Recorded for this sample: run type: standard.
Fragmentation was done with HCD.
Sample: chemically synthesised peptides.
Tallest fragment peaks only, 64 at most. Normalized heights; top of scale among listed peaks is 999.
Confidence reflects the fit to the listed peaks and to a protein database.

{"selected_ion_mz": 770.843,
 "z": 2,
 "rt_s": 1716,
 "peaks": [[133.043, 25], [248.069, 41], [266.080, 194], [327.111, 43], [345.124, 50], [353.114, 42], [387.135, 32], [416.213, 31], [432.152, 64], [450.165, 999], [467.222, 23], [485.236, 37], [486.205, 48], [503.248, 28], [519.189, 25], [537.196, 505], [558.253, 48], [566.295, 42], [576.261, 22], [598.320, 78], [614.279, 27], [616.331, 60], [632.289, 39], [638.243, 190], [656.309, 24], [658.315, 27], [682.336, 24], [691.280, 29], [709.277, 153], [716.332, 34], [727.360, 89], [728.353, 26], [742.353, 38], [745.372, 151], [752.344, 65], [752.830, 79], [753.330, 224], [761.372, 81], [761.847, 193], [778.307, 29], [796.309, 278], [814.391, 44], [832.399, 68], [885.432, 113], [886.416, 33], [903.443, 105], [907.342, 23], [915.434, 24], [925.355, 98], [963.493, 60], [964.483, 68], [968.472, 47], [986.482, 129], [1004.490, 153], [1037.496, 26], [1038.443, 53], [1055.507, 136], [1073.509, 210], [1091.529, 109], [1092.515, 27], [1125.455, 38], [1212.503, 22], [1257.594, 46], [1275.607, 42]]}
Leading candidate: LSQSSLESATSPSC[Carbamidomethyl]S
Confidence: high
Intensity explained: 78%; Bonds covered: 11 of 14
Peaks accounted for:
133.043 → imm. C(cam)
248.069 → y2-18
266.080 → y2
327.111 → internal PSC[Carbamidomethyl]-18
345.124 → internal PSC[Carbamidomethyl]
353.114 → y3
416.213 → b4
432.152 → y4-18
450.165 → y4
485.236 → b5-18
503.248 → b5
519.189 → y5-18
537.196 → y5
598.320 → b6-18
616.331 → b6
638.243 → y6
691.280 → y7-18
709.277 → y7
727.360 → b7-18
728.353 → b7-17
745.372 → b7
761.847 → parent-18(2+)
778.307 → y8-18
796.309 → y8
814.391 → b8-18
832.399 → b8
885.432 → b9-18
886.416 → b9-17
903.443 → b9
907.342 → y9-18
925.355 → y9
986.482 → b10-18
1004.490 → b10
1038.443 → y10
1073.509 → b11-18
1091.529 → b11
1212.503 → y12
1257.594 → b13-18
1275.607 → b13